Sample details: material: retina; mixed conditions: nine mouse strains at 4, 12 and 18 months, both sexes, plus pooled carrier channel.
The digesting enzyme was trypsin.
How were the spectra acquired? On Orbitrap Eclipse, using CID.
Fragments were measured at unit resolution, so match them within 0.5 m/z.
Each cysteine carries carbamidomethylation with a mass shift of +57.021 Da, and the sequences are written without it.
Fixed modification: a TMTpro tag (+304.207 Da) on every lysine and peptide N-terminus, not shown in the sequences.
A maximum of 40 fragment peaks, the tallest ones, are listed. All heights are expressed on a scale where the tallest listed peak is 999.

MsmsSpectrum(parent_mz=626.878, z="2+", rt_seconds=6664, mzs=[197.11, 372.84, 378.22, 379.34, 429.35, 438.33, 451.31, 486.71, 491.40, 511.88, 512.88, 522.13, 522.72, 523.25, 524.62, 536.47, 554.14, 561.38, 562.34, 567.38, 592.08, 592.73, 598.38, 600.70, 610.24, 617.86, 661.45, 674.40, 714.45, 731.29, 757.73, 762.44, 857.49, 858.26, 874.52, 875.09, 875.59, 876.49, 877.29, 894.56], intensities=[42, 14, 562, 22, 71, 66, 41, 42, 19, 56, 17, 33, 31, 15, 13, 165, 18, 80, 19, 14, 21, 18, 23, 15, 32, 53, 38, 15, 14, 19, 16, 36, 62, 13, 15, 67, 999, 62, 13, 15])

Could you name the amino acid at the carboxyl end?
Y, tyrosine.

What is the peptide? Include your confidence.
ASVVTLPVY
Estimated confidence: very strong, 99%

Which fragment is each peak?
b6 at 875.59, y3 at 378.22, b8^2 at 536.47, b6+i at 876.49, b6-H2O at 857.49, p-H2O^2 at 617.86, b4 at 661.45, b5 at 762.44, y3+i at 379.34

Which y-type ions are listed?
y3.